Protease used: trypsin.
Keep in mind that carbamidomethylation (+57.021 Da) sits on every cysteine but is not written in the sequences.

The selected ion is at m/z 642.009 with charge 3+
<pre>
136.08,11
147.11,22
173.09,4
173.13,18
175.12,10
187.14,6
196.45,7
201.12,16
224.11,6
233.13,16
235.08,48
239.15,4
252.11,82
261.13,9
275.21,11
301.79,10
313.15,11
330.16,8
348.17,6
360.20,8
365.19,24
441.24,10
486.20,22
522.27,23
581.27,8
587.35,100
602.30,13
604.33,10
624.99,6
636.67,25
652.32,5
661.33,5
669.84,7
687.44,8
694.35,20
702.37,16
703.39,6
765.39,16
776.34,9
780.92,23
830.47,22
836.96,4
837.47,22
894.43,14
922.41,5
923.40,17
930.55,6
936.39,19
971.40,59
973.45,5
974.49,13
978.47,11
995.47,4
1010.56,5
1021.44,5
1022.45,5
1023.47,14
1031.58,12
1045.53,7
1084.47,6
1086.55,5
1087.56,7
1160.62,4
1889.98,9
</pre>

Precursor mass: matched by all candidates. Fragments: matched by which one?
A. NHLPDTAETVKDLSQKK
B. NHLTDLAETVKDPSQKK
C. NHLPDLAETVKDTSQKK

Selected: B, NHLTDLAETVKDPSQKK.

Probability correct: 99%
Peak labels:
mz,ion
147.11,y1
173.13,internal TV-CO
201.12,internal TV
224.11,a2
235.08,b2-NH3
252.11,b2
275.21,y2
313.15,internal PSQ
330.16,internal LTD
348.17,b3-NH3
365.19,b3
441.24,internal PSQK
581.27,b5
587.35,y5
694.35,b6
702.37,y6
765.39,b7
830.47,y7
836.96,y15(2+)
894.43,b8
995.47,b9